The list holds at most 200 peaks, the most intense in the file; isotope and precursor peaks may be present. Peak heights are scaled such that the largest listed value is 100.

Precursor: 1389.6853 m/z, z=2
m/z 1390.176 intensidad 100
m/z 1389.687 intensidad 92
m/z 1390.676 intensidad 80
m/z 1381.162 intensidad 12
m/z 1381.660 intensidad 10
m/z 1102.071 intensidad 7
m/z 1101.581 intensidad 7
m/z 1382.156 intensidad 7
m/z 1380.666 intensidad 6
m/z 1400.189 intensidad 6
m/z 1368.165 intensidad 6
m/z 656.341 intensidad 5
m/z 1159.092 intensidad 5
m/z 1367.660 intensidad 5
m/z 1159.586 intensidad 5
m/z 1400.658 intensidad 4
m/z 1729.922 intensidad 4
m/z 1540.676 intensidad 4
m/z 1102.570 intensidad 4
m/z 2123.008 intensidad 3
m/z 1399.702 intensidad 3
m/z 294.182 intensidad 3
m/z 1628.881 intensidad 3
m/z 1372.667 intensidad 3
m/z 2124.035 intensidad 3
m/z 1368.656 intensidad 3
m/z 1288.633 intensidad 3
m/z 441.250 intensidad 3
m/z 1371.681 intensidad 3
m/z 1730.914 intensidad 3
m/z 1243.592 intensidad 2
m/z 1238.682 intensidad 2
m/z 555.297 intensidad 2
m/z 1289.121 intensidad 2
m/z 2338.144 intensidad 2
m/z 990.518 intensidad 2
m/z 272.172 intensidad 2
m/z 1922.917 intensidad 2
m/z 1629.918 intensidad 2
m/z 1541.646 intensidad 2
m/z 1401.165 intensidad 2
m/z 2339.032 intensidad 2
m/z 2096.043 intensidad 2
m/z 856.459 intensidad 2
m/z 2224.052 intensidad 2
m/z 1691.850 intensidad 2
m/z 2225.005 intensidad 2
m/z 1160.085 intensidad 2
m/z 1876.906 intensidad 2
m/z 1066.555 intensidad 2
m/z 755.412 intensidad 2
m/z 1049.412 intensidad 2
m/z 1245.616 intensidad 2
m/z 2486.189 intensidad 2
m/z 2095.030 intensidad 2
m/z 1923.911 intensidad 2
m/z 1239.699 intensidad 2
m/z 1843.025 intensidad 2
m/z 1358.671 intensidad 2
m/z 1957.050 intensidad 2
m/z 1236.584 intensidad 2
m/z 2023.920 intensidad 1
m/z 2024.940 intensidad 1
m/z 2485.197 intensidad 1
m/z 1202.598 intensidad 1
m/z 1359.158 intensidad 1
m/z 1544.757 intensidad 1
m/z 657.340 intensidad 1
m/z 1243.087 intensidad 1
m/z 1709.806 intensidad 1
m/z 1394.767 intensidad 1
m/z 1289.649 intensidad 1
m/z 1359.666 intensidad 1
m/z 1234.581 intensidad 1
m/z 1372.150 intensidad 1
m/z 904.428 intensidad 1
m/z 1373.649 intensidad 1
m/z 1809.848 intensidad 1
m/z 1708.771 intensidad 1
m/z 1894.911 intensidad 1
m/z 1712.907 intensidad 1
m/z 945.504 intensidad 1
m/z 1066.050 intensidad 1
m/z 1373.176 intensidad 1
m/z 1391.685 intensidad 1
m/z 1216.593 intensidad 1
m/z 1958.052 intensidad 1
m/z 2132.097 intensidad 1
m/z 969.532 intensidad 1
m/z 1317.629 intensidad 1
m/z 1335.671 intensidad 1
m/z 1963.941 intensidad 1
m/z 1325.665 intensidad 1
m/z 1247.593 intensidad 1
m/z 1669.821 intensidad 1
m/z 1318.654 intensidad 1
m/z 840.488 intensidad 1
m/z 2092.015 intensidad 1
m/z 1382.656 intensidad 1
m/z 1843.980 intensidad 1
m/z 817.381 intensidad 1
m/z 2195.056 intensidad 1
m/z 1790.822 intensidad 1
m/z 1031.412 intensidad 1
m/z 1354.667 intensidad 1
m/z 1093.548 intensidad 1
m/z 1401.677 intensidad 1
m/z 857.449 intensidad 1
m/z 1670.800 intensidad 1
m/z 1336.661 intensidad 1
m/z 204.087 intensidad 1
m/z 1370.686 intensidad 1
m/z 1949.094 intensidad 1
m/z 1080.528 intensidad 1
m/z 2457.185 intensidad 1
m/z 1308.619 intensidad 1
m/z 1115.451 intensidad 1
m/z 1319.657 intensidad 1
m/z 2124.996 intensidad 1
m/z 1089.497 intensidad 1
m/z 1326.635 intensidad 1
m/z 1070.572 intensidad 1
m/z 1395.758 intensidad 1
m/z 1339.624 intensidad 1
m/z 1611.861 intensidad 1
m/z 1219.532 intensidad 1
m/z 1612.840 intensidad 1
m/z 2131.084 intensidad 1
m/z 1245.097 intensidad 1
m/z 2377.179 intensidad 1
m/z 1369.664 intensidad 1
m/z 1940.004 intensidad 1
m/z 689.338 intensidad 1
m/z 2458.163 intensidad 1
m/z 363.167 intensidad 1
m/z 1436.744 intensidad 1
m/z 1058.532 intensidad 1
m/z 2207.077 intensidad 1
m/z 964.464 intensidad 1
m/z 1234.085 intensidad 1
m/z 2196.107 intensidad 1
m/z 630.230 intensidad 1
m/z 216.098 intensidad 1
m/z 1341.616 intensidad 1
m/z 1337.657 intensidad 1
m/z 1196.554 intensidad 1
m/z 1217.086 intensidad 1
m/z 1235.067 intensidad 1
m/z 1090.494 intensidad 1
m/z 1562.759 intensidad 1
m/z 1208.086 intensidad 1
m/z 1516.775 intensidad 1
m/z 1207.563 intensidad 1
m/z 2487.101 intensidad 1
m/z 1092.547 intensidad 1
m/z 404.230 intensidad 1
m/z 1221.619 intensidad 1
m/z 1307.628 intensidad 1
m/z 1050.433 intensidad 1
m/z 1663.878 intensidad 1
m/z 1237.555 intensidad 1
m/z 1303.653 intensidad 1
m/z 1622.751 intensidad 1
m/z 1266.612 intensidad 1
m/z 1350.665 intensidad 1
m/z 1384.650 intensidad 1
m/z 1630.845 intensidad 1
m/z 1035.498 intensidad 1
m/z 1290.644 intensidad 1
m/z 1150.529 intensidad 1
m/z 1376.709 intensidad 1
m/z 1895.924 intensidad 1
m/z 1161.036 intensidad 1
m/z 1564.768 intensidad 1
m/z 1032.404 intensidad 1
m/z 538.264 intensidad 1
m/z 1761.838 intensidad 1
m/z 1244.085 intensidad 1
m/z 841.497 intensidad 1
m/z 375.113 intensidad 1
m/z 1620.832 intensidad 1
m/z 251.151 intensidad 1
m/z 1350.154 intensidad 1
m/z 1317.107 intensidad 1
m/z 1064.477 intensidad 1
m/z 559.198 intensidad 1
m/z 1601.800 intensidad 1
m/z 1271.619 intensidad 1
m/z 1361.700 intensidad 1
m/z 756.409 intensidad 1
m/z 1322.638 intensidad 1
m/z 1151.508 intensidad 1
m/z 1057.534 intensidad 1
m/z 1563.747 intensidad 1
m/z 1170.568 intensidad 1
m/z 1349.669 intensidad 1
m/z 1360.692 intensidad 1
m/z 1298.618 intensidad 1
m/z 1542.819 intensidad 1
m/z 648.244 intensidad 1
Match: TTSGDDAC[+71.0371]NLTSFRPATLTVTNFFK
Estimated probability: 90%
PTMs: propionamide on C8
Elemental formula: C121H188N32O41S
Calculated monoisotopic mass: 2777.3330 Da
Explained intensity: 26%
Backbone bonds with an ion: 20 of 24
Observed mass: 2777.356 Da
Interpreted peaks: {"294.182": "y2", "441.250": "y3", "555.297": "y4", "656.341": "y5", "755.412": "y6", "856.459": "y7", "969.532": "y8", "1070.572": "y9", "1238.682": "y11", "1394.767": "y12", "1628.881": "y14", "1729.922": "y15", "1843.025": "y16", "1957.050": "y17", "2131.084": "y18", "1066.050": "y18²⁺", "1101.581": "y19²⁺", "1159.092": "y20²⁺", "1216.593": "y21²⁺", "1245.097": "y22²⁺", "1288.633": "y23²⁺", "648.244": "b7", "1049.412": "b10", "1540.676": "b14", "1708.771": "b16", "1922.917": "b18", "2023.920": "b19", "2123.008": "b20", "2224.052": "b21", "2338.144": "b22", "2485.197": "b23", "1243.087": "b23²⁺", "538.264": "y4-NH3", "1611.861": "y14-NH3", "1712.907": "y15-NH3", "1940.004": "y17-NH3", "1057.534": "y18-NH3²⁺", "1092.547": "y19-H2O²⁺", "1208.086": "y21-NH3²⁺", "1236.584": "y22-NH3²⁺", "559.198": "b6-H2O", "630.230": "b7-H2O", "1031.412": "b10-H2O", "1161.036": "b22-NH3²⁺", "1234.085": "b23-H2O²⁺", "1307.628": "b24-H2O²⁺", "2457.185": "a23", "1380.666": "precursor-H2O²⁺", "1381.162": "precursor-NH3²⁺", "216.098": "internal-TN", "363.167": "internal-TNF", "375.113": "internal-SGDD", "657.340": "y5 isotope", "756.409": "y6 isotope", "1066.555": "y18²⁺ isotope", "1159.586": "y20²⁺ isotope", "1160.085": "y20²⁺ 2nd isotope", "1217.086": "y21²⁺ isotope", "1234.581": "b23-H2O²⁺ isotope", "1243.592": "b23²⁺ isotope", "1244.085": "b23²⁺ 2nd isotope", "1381.660": "precursor-NH3²⁺ isotope", "1382.156": "precursor-NH3²⁺ 2nd isotope", "1382.656": "precursor-NH3²⁺ 3rd isotope", "1730.914": "y15 isotope", "1923.911": "b18 isotope", "1958.052": "y17 isotope", "2024.940": "b19 isotope", "2132.097": "y18 isotope", "2486.189": "b23 isotope"}

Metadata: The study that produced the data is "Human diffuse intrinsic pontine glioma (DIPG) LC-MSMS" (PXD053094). Species: Homo sapiens. Recorded for this sample: material: anti-Flag immunoprecipitate from whole-cell lysate; extract: Flag affinity pull-down, SDS-PAGE gel bands. The protease used was trypsin. The fragmentation method was HCD, and the measurements were made on Q Exactive HF.